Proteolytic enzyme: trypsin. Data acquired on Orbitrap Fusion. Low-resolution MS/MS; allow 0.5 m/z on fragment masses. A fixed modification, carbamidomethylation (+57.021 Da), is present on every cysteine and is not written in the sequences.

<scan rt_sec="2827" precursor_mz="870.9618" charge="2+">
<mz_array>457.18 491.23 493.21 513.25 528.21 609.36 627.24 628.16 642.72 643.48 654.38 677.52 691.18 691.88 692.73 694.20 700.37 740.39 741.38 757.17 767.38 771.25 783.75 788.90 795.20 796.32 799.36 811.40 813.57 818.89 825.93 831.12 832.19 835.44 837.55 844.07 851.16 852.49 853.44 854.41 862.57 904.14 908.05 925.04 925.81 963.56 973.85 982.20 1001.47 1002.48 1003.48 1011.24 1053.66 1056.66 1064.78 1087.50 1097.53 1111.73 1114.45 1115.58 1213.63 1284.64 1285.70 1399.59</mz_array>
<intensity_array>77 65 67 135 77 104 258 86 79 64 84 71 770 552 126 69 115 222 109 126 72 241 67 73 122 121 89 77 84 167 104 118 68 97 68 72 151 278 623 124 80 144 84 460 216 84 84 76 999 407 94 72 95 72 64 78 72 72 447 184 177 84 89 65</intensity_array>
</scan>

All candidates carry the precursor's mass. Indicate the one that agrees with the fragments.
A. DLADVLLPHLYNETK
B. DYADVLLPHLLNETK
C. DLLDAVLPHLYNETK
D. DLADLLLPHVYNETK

Option C, DLLDAVLPHLYNETK.

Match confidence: near certain, 99%
Ions assigned: 457.18 -> b4 | 491.23 -> y4 | 528.21 -> b5 | 609.36 -> b6-H2O | 627.24 -> b6 | 628.16 -> b6 M+1 | 642.72 -> y11++ | 654.38 -> y5 | 700.37 -> y12++ | 740.39 -> b7 | 741.38 -> b7 M+1 | 767.38 -> y6 | 813.57 -> y14++ | 837.55 -> b8 | 1001.47 -> y8 | 1002.48 -> y8 M+1 | 1087.50 -> b10 | 1097.53 -> y9-NH3 | 1114.45 -> y9 | 1115.58 -> y9 M+1 | 1213.63 -> y10 | 1284.64 -> y11 | 1399.59 -> y12